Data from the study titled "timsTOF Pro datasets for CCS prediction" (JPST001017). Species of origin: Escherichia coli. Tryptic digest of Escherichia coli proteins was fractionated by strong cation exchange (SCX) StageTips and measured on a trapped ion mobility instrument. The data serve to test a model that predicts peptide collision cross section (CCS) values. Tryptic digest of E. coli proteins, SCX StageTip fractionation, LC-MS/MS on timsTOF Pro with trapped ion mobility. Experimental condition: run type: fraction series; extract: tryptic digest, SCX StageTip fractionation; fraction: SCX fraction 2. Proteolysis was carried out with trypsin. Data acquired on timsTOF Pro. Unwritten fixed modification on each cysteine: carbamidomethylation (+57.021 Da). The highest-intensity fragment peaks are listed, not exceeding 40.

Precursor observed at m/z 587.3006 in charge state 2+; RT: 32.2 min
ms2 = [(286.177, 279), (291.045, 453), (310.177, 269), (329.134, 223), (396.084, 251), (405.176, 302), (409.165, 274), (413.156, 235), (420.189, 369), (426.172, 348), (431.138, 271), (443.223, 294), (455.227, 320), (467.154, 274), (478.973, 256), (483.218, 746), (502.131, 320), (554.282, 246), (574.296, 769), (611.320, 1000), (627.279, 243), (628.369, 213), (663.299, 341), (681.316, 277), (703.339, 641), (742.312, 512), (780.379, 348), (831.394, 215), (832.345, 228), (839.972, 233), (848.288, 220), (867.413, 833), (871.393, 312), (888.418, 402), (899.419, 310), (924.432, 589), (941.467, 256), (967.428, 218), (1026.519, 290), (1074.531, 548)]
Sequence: VSVGQEPACVK
Confidence: 99%
Also possible: none
PTMs: only the fixed ones | Calculated monoisotopic mass: 1172.5860 Da | Mass error: +0.6 ppm | Matched intensity: 21% | Bonds covered: 5 of 10 | Stretches of unproven order: S2-V3, P7-K11
Fragment ions: 286.177 -> b3, 574.296 -> y5, 703.339 -> y6, 831.394 -> y7, 871.393 -> y8-17, 888.418 -> y8, 1074.531 -> y10